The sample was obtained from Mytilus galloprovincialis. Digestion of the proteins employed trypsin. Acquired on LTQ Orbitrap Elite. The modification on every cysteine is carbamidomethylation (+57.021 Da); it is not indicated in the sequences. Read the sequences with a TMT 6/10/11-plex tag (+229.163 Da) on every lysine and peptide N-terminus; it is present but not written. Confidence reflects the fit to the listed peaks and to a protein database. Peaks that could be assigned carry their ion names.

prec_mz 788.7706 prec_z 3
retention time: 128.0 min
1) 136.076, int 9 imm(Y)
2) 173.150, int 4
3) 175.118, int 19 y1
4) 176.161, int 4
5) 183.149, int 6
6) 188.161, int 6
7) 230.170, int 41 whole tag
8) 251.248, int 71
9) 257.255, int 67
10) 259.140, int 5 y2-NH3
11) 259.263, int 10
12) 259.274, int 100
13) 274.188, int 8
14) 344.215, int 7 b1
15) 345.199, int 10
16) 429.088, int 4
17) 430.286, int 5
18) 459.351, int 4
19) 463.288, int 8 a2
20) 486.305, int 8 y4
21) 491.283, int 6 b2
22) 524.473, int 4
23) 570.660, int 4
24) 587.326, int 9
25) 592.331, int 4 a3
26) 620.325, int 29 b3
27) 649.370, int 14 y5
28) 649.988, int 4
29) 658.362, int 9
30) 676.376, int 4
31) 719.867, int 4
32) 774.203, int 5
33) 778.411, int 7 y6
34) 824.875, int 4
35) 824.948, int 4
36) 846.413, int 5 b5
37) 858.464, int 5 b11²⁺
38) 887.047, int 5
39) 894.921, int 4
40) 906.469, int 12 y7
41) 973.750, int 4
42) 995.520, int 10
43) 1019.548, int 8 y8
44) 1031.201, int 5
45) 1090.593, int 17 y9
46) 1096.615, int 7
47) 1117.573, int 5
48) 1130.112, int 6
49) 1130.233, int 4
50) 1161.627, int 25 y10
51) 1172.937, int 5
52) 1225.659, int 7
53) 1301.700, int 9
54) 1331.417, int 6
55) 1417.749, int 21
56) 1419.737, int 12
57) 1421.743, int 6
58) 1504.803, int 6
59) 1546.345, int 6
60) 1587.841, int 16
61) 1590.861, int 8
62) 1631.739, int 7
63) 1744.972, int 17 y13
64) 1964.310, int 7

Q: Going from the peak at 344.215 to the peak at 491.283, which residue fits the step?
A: The gap is 147.068, which matches phenylalanine (F), residue mass 147.068.

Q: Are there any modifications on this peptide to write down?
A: No modifications to list.

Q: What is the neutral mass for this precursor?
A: It comes to 2363.290 Da, via (m/z − 1.00728) × 3.

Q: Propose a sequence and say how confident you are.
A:
#1 NFEPEKAAIQEYPITR (prob. 99%)

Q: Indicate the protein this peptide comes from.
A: phenylalanine 4-monooxygenase (MGAL_10B034355, A0A8B6G0G5), residues 338 to 353.

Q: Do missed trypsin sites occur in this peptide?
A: 1 in total, after K6.

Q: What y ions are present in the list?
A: y1, y4, y5, y6, y7, y8, y9, y10 and y13.